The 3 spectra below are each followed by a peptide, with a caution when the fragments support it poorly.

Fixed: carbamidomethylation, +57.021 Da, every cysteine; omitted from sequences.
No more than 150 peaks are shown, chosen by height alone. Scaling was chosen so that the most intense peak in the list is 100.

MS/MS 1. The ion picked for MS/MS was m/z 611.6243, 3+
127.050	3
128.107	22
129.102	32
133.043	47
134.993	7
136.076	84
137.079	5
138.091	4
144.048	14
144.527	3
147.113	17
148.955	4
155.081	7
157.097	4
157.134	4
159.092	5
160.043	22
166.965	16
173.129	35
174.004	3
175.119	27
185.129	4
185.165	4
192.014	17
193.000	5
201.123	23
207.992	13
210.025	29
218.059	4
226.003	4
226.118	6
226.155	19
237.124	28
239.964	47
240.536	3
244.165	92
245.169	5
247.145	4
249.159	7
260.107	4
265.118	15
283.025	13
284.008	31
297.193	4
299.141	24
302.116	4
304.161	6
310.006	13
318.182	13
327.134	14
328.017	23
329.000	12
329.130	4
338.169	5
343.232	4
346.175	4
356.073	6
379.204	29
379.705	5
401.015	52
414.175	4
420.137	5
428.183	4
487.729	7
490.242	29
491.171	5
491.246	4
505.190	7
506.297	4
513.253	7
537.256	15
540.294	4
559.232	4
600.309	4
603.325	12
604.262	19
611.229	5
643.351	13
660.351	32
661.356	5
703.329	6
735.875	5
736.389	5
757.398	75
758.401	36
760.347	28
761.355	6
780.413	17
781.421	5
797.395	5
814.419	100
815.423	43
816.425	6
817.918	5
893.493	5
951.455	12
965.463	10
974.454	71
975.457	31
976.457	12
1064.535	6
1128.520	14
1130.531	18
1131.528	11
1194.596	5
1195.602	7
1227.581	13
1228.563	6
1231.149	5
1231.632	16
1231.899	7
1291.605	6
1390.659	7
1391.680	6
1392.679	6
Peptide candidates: {"LACCVVGVCGPGLWER": 0.99}
Mass error: -1.1 ppm; Share of listed intensity explained: 40%; Protein's organism: Homo sapiens
Interpreted peaks:
133.043: immonium C(cam)
157.134: a_2
159.092: immonium W
175.119: y_1
185.129: b_2
304.161: y_2
379.204: y_6^2
379.705: y_6^2+i
420.137: internal CCV
487.729: y_8^2
490.242: y_3
491.246: y_3+i
505.190: b_4
537.256: y_9^2
603.325: y_4
604.262: b_5
660.351: y_5
661.356: y_5+i
703.329: b_6
757.398: y_6
758.401: y_6+i
760.347: b_7
761.355: b_7+i
797.395: y_7-NH3
814.419: y_7
815.423: y_7+i
816.425: y_7+2i
974.454: y_8
975.457: y_8+i
976.457: y_8+2i
1130.531: y_10
1131.528: y_10+i

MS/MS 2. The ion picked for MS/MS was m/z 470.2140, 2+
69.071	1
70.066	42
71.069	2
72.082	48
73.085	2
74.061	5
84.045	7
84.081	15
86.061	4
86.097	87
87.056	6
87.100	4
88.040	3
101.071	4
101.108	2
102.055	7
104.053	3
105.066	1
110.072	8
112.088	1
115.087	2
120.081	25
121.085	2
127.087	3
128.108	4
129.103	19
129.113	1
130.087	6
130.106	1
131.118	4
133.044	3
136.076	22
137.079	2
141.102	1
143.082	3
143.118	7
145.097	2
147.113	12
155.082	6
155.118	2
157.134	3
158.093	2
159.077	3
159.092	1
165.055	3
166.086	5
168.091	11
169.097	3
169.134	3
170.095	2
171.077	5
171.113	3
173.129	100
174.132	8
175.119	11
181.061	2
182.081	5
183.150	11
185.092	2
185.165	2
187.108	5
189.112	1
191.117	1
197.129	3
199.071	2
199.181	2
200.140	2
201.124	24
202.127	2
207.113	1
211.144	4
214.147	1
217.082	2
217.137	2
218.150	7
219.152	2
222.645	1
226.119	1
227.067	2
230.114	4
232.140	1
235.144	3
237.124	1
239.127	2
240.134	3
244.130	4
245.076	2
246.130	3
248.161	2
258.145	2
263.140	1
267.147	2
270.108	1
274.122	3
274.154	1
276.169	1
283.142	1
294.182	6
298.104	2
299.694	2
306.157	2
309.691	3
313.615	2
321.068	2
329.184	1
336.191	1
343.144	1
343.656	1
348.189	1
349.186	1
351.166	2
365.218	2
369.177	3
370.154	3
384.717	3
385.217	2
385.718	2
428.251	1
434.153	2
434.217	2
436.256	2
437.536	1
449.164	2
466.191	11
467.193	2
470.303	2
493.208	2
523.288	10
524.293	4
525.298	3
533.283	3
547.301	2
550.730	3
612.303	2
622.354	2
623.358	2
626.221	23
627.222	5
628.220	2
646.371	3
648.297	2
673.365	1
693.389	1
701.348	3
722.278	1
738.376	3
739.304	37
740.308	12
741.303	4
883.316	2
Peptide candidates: {"SILCCMR": 0.99}
Mass error: -0.2 ppm; Share of listed intensity explained: 41%; Protein's organism: Homo sapiens
Interpreted peaks:
86.097: immonium L/I
87.100: immonium L/I+i
104.053: immonium M
112.088: immonium R-NH3
129.113: immonium R
133.044: immonium C(cam)
158.093: y_1-NH3
173.129: a_2
174.132: a_2+i
175.119: y_1
201.124: b_2
202.127: b_2+i
274.122: internal LC
306.157: y_2
313.615: y_4^2
321.068: internal CC
370.154: y_5^2
434.153: internal LCC
449.164: y_3-NH3
466.191: y_3
467.193: y_3+i
626.221: y_4
627.222: y_4+i
628.220: y_4+2i
722.278: y_5-NH3
739.304: y_5
740.308: y_5+i

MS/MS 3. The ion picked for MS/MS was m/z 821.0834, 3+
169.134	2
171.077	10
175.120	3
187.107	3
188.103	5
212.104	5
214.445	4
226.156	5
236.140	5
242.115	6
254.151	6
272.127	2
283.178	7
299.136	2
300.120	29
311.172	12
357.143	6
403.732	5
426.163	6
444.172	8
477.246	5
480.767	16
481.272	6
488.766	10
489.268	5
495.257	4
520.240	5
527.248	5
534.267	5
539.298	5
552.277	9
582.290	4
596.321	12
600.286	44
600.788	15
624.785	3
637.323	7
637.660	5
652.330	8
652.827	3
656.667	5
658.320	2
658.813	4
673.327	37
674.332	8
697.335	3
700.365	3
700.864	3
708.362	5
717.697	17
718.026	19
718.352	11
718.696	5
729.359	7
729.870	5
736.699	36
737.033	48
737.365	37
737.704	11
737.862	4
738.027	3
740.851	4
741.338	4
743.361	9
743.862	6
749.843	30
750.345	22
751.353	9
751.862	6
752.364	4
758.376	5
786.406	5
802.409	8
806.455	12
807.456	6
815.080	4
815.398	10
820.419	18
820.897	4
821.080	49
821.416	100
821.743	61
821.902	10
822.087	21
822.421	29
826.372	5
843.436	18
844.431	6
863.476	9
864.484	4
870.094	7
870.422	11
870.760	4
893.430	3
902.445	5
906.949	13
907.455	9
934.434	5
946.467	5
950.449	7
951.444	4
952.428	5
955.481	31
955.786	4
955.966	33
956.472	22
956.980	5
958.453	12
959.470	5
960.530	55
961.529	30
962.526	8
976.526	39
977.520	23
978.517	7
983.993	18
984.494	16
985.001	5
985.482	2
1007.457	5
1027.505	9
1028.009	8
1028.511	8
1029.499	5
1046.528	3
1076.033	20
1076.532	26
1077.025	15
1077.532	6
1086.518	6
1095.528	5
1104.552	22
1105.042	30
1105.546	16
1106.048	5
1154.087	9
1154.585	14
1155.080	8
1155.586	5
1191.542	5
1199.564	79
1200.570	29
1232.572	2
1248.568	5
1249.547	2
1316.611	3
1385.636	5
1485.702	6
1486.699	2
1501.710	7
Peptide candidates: none found

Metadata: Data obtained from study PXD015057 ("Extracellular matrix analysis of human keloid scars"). The sample material stems from Homo sapiens. Conditions of this sample: material: dermis (de-epithelialized skin); extract: 0.5 M sodium chloride (loosely bound ECM fraction). Protease used: trypsin. Instrument of acquisition: Q Exactive.